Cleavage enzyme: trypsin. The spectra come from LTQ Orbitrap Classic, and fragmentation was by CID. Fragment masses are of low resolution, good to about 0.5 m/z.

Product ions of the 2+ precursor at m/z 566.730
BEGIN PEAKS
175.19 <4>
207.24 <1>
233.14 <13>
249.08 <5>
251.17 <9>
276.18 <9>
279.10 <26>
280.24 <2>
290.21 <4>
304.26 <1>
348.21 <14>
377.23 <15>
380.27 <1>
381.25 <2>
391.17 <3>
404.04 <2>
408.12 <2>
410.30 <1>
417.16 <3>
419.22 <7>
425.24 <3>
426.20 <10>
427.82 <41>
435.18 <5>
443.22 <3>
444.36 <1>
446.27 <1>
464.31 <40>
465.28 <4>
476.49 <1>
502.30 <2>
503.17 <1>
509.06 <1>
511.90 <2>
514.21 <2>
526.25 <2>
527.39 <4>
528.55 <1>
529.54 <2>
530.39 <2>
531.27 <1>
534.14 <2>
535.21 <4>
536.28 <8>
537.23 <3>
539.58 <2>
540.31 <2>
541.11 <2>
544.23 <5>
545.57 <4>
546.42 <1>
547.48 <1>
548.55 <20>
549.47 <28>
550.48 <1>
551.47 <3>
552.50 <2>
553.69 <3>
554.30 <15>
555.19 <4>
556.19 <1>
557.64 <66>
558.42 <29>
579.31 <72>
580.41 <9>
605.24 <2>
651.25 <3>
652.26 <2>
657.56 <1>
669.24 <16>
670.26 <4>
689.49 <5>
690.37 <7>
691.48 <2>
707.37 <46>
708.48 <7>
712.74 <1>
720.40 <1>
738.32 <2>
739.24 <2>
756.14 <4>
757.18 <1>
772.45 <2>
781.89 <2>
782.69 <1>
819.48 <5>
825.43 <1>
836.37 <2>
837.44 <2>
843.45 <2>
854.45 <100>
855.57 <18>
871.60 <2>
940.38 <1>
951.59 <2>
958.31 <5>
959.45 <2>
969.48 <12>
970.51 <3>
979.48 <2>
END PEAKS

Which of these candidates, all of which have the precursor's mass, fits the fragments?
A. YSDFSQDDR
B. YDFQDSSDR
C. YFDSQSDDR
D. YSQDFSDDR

Chosen: B (YDFQDSSDR).

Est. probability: 99%
Peak labels:
mz,ion
175.19,y(1)+ +R
290.21,y(2)+ +D
377.23,y(3)+ +S
464.31,y(4)+ +S
579.31,y(5)+ +D
707.37,y(6)+ +Q
854.45,y(7)+ +F
427.82,y(7)++
969.48,y(8)+ +D
279.10,b(2)+ +YD
426.20,b(3)+ +F
554.30,b(4)+ +Q
669.24,b(5)+ +D
958.31,b(8)+ +SSD
690.37,y(6)-NH3+
837.44,y(7)-NH3+
536.28,b(4)-H2O+
651.25,b(5)-H2O+
738.32,b(6)-H2O+
251.17,a(2)+
557.64,p-H2O++
465.28,y(4)+ 13C
555.19,b(4)+ 13C
580.41,y(5)+ 13C
670.26,b(5)+ 13C
691.48,y(6)-NH3+ 13C
708.48,y(6)+ 13C
855.57,y(7)+ 13C
959.45,b(8)+ 13C
970.51,y(8)+ 13C